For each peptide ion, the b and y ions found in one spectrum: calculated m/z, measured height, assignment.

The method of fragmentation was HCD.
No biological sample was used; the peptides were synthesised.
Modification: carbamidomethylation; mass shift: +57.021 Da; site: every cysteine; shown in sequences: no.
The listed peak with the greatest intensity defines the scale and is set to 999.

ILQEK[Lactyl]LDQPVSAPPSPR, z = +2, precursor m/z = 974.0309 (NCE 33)
1) 175.119 | 283 [y1]
2) 227.175 | 82 [b2]
3) 272.172 | 166 [y2]
4) 355.234 | 118 [b3]
5) 484.277 | 66 [b4]
6) 553.309 | 999 [y5]
7) 624.346 | 126 [y6]
8) 684.393 | 78 [b5]
9) 711.378 | 172 [y7]
10) 907.500 | 864 [y9]
11) 1035.558 | 341 [y10]
12) 1150.585 | 510 [y11]
13) 1263.669 | 356 [y12]
14) 1463.785 | 207 [y13]
15) 1592.828 | 100 [y14]

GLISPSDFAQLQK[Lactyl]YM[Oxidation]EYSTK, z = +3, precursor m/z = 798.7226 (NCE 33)
1) 147.113 | 488 [y1]
2) 171.113 | 659 [b2]
3) 248.160 | 330 [y2]
4) 284.197 | 439 [b3]
5) 335.193 | 572 [y3]
6) 371.229 | 653 [b4]
7) 469.202 | 170 [y7^2]
8) 498.256 | 455 [y4]
9) 569.260 | 193 [y8^2]
10) 627.298 | 533 [y5]
11) 633.290 | 142 [y9^2]
12) 774.334 | 503 [y6]
13) 937.397 | 999 [y7]
14) 1012.469 | 154 [y16^2]
15) 1016.505 | 234 [b10]
16) 1129.589 | 157 [b11]
17) 1137.513 | 782 [y8]
18) 1265.572 | 589 [y9]
19) 1378.656 | 499 [y10]
20) 1506.714 | 161 [y11]
21) 1577.752 | 283 [y12]

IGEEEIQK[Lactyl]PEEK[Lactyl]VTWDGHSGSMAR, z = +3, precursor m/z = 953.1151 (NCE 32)
1) 171.113 | 132 [b2]
2) 175.119 | 144 [y1]
3) 246.156 | 47 [y2]
4) 300.155 | 156 [b3]
5) 373.174 | 83 [y7^2]
6) 377.197 | 59 [y3]
7) 401.685 | 43 [y8^2]
8) 429.198 | 127 [b4]
9) 459.198 | 68 [y9^2]
10) 464.229 | 43 [y4]
11) 521.250 | 106 [y5]
12) 552.238 | 67 [y10^2]
13) 558.241 | 332 [b5]
14) 602.762 | 105 [y11^2]
15) 608.282 | 237 [y6]
16) 652.296 | 37 [y12^2]
17) 671.325 | 121 [b6]
18) 677.822 | 13 [b11^2]
19) 745.341 | 79 [y7]
20) 752.354 | 53 [y13^2]
21) 777.880 | 18 [b12^2]
22) 799.383 | 171 [b7]
23) 802.362 | 283 [y8]
24) 816.875 | 33 [y14^2]
25) 881.397 | 74 [y15^2]
26) 917.389 | 233 [y9]
27) 929.923 | 999 [y16^2]
28) 999.499 | 135 [b8]
29) 1029.981 | 247 [y17^2]
30) 1057.002 | 2 [b17^2]
31) 1094.010 | 60 [y18^2]
32) 1103.469 | 206 [y10]
33) 1150.552 | 102 [y19^2]
34) 1204.516 | 430 [y11]
35) 1215.074 | 24 [y20^2]
36) 1225.595 | 1 [b10]
37) 1303.585 | 150 [y12]
38) 1306.595 | 16 [b22^2]
39) 1344.116 | 4 [y22^2]
40) 1354.637 | 1 [b11]
41) 1372.627 | 6 [y23^2]
42) 1503.701 | 26 [y13]
43) 1554.753 | 6 [b12]
44) 1761.786 | 16 [y15]
45) 1858.839 | 73 [y16]

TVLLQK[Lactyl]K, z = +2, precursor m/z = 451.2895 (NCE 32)
1) 147.113 | 999 [y1]
2) 201.123 | 747 [b2]
3) 314.207 | 200 [b3]
4) 347.229 | 268 [y2]
5) 427.292 | 28 [b4]
6) 475.287 | 90 [y3]
7) 555.350 | 55 [b5]
8) 588.372 | 130 [y4]
9) 701.456 | 163 [y5]

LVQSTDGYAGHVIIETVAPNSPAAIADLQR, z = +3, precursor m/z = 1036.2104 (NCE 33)
1) 175.119 | 657 [y1]
2) 213.160 | 238 [b2]
3) 303.178 | 96 [y2]
4) 341.218 | 140 [b3]
5) 416.262 | 377 [y3]
6) 602.326 | 194 [y5]
7) 715.410 | 101 [y6]
8) 786.447 | 174 [y7]
9) 864.410 | 125 [b8]
10) 954.537 | 578 [y9]
11) 989.552 | 264 [y19^2]
12) 1041.569 | 229 [y10]
13) 1155.612 | 110 [y11]
14) 1228.596 | 184 [b12]
15) 1252.664 | 999 [y12]
16) 1323.702 | 326 [y13]
17) 1341.680 | 175 [b13]

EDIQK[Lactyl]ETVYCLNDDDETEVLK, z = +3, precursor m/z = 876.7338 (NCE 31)
1) 147.113 | 614 [y1]
2) 245.077 | 423 [b2]
3) 260.197 | 131 [y2]
4) 358.161 | 90 [b3]
5) 359.265 | 206 [y3]
6) 408.193 | 21 [b6^2]
7) 486.219 | 139 [b4]
8) 589.356 | 109 [y5]
9) 669.798 | 68 [b10^2]
10) 686.336 | 312 [b5]
11) 718.398 | 210 [y6]
12) 815.378 | 76 [b6]
13) 833.425 | 116 [y7]
14) 856.888 | 28 [y14^2]
15) 916.426 | 208 [b7]
16) 948.452 | 330 [y8]
17) 1015.494 | 250 [b8]
18) 1063.479 | 296 [y9]
19) 1177.522 | 999 [y10]
20) 1290.606 | 359 [y11]
21) 1451.672 | 20 [b11]
22) 1680.742 | 20 [b13]

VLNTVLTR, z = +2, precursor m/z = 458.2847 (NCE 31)
1) 175.119 | 201 [y1]
2) 213.160 | 573 [b2]
3) 276.167 | 47 [y2]
4) 327.203 | 36 [b3]
5) 389.251 | 183 [y3]
6) 408.751 | 2 [y7^2]
7) 428.250 | 35 [b4]
8) 488.319 | 123 [y4]
9) 589.367 | 222 [y5]
10) 703.410 | 999 [y6]
11) 741.451 | 1 [b7]
12) 816.494 | 119 [y7]